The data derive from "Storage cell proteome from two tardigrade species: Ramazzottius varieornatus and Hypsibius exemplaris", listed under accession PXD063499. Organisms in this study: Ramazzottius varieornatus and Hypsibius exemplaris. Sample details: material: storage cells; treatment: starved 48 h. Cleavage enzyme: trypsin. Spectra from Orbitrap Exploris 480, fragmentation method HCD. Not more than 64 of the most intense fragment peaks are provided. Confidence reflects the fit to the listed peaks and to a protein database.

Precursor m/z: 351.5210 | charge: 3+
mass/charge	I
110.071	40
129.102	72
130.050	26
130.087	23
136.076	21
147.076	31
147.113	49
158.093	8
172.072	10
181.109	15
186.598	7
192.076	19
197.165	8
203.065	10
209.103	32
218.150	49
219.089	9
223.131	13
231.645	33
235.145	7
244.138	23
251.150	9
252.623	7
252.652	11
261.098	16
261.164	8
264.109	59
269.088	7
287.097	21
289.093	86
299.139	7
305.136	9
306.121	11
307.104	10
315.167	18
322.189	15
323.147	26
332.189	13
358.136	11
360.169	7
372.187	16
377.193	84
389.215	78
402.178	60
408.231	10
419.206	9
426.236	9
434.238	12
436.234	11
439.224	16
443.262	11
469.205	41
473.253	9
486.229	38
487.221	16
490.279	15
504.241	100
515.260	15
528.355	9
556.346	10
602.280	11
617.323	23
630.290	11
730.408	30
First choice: NAHLLDGNAK [99%]
Modified residues: none
Formula: C44H73N15O15
Backbone bonds with an ion: 8 of 9
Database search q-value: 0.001
Order taken from the database: N1-A2
Labelled peaks: imm H at 110.071; y1-H2O at 129.102; y1-NH3 at 130.087; y1 at 147.113; a2 at 158.093; y4-NH3++ at 186.598; y2 at 218.150; y5++ at 252.623; internal-DGN at 287.097; b3-H2O at 305.136; b3-NH3 at 306.121; y3-NH3 at 315.167; internal-AHL at 322.189; b3 at 323.147; y3 at 332.189; internal-DGNA at 358.136; y4-NH3 at 372.187; y4 at 389.215; b4-NH3 at 419.206; y8++ at 434.238; b4 at 436.234; y5-H2O at 486.229; y5-NH3 at 487.221; y5 at 504.241; y6 at 617.323; y7 at 730.408